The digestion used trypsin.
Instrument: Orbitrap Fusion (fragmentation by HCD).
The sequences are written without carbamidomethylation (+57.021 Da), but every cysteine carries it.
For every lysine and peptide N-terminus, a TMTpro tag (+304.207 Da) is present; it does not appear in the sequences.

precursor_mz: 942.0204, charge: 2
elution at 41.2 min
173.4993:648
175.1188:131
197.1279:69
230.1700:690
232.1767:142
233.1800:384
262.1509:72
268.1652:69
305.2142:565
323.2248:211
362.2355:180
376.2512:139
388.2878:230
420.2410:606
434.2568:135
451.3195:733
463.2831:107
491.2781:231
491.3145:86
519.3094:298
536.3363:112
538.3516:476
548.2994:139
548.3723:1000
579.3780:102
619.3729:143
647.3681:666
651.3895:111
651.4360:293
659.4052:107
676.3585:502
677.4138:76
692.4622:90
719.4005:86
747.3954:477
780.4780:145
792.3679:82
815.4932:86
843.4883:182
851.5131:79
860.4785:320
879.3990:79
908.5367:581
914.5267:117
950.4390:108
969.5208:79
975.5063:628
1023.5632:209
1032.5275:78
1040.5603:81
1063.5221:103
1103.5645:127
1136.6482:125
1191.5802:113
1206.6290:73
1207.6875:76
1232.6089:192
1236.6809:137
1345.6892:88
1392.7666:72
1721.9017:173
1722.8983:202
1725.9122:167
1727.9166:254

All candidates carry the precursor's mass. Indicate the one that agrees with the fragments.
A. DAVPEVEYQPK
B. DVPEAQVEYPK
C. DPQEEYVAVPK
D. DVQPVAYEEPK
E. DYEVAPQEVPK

(D)
The b and y ion matches total 5 for A, 4 for B, 3 for C, 12 for D and 3 for E.

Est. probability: 99%
Assigned peaks: 268.1652 [internal PVA]; 305.2142 [cleaved tag]; 420.2410 [b1]; 451.3195 [y1]; 491.3145 [a2]; 519.3094 [b2]; 548.3723 [y2]; 619.3729 [a3]; 647.3681 [b3]; 659.4052 [y3-H2O]; 677.4138 [y3]; 815.4932 [a5]; 843.4883 [b5]; 914.5267 [b6]; 969.5208 [y5]; 1040.5603 [y6]; 1206.6290 [b8]; 1236.6809 [y8]